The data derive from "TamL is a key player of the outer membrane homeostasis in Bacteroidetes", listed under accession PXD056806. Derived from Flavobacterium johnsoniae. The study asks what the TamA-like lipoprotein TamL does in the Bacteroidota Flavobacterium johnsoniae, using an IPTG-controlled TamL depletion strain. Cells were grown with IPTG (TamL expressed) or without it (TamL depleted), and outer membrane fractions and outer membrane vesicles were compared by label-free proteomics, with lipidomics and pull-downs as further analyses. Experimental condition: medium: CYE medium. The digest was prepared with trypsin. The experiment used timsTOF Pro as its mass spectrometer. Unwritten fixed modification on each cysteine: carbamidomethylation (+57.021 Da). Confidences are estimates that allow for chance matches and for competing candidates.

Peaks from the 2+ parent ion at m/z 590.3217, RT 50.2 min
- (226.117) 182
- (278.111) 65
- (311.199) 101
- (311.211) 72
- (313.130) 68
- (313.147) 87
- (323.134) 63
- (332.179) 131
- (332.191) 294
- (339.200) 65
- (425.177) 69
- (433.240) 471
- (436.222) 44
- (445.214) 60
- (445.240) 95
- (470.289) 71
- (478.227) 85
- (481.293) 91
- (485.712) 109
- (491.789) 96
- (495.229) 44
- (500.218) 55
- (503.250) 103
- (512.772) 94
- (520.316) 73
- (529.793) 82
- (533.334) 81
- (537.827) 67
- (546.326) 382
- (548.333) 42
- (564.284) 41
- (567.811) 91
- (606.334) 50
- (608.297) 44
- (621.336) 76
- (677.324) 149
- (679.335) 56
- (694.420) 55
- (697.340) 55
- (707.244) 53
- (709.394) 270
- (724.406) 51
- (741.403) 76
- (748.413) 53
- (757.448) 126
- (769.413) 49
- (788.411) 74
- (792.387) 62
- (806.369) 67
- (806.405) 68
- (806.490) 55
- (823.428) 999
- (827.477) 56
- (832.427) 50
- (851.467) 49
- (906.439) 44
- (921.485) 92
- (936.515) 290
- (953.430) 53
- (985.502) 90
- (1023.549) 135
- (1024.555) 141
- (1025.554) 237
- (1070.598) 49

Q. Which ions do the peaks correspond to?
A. b3-18 (226.12), y3 (332.19), b4-18 (339.20), y4 (433.24), internal SINY (478.23), y5 (546.33), y6 (709.39), y7-17 (806.41), y7 (823.43), y8 (936.52), y9 (1023.55), y9 M+1 (1024.56)

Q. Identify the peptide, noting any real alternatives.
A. GVSINYLTNAK - secure, 99%

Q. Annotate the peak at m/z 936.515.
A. Ion: y8. m/z: 936.515. Corresponds to the last 8 residues (INYLTNAK), charge 1+.

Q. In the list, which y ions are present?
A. y3, y4, y5, y6, y7, y8 and y9.

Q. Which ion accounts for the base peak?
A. m/z 823.428 is labelled y7, which refers to the last 7 residues (NYLTNAK), charge 1+.

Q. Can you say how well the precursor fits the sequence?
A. The expected m/z is 590.3220, making the error -0.6 ppm.